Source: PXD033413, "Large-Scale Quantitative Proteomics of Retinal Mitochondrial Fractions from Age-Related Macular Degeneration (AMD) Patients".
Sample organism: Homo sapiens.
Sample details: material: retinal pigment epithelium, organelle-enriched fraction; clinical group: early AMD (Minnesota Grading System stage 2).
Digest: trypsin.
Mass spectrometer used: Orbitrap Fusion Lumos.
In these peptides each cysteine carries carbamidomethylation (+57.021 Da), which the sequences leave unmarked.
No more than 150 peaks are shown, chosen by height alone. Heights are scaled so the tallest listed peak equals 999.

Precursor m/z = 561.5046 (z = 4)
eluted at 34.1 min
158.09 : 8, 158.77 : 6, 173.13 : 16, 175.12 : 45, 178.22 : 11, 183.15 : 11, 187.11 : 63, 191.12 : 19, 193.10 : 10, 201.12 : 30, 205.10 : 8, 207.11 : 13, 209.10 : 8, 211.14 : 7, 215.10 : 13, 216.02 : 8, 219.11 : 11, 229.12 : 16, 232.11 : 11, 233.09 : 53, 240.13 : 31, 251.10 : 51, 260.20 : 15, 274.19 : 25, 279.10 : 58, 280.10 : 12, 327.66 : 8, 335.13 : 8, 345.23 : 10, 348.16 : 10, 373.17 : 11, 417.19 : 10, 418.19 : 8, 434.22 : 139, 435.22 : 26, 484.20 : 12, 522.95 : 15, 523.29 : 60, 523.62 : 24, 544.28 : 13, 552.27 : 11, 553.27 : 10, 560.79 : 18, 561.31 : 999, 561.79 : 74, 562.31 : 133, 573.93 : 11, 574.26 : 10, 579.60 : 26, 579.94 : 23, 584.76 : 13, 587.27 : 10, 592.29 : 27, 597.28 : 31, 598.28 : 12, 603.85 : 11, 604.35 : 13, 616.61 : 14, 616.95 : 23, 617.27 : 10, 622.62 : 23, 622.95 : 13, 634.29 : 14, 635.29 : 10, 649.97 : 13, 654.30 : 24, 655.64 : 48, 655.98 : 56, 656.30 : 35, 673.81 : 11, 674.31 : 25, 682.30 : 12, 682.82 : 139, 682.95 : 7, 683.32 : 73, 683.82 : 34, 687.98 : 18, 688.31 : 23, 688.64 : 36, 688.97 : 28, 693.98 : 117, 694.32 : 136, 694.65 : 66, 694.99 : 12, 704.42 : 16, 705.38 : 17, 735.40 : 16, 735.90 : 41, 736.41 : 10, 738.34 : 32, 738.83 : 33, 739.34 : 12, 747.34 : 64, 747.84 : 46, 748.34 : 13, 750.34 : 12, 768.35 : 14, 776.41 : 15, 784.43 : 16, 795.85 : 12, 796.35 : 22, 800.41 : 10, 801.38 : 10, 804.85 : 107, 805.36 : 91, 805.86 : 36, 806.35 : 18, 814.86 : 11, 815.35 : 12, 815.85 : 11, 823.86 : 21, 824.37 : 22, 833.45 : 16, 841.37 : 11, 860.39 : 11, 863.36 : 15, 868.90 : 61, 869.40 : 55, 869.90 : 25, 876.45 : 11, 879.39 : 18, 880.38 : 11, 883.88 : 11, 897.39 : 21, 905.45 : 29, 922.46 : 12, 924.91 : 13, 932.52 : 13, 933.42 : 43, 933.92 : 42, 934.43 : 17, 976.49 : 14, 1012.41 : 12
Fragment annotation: 175.12: y1 +R, 274.19: y2 +V, 434.22: y3 +C, 597.28: y4 +Y, 654.30: y5 +G, 327.66: y5^2, 768.35: y6 +N, 897.39: y7 +E, 1012.41: y8 +D, 584.76: y9^2 +R, 634.29: y10^2 +V, 682.82: y11^2 +P, 747.34: y12^2 +E, 804.85: y13^2 +D, 868.90: y14^2 +K, 579.60: y14^3, 933.42: y15^2 +E, 622.62: y15^3, 655.64: y16^3 +V, 693.98: y17^3 +D, 279.10: b2 +YD, 673.81: b11^2, 738.34: b12^2 +E, 823.86: b14^2 +NG, 158.09: y1-NH3, 417.19: y3-NH3, 209.10: y3-NH3^2, 674.31: y11-NH3^2, 738.83: y12-NH3^2, 795.85: y13-H2O^2, 860.39: y14-NH3^2, 924.91: y15-NH3^2, 814.86: b14-H2O^2, 815.35: b14-NH3^2, 251.10: a2, 187.11: DV-CO internal, 201.12: VE-CO internal, 215.10: DV internal, 229.12: VE internal, 335.13: NGY internal, 373.17: EKD internal, 280.10: b2 M+1, 435.22: y3 M+1, 579.94: y14^3 M+1, 622.95: y15^3 M+1, 655.98: y16^3 M+1, 656.30: y16^3 M+2, 683.32: y11^2 M+1, 683.82: y11^2 M+2, 694.32: y17^3 M+1, 694.65: y17^3 M+2, 747.84: y12^2 M+1, 748.34: y12^2 M+2, 796.35: y13-H2O^2 M+1, 805.36: y13^2 M+1, 805.86: y13^2 M+2, 806.35: y13^2 M+3, 824.37: b14^2 M+1, 869.40: y14^2 M+1, 869.90: y14^2 M+2, 933.92: y15^2 M+1, 934.43: y15^2 M+2
First choice: YDVEKDEPVRDENGYCVR (99%)
Monoisotopic mass: 2241.9961 Da; Error: -3.0 ppm; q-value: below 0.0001; Protein match: Long-chain fatty acid transport protein 2 (SLC27A2, O14975); Location: 399-416; Neutral mass: 2241.989 Da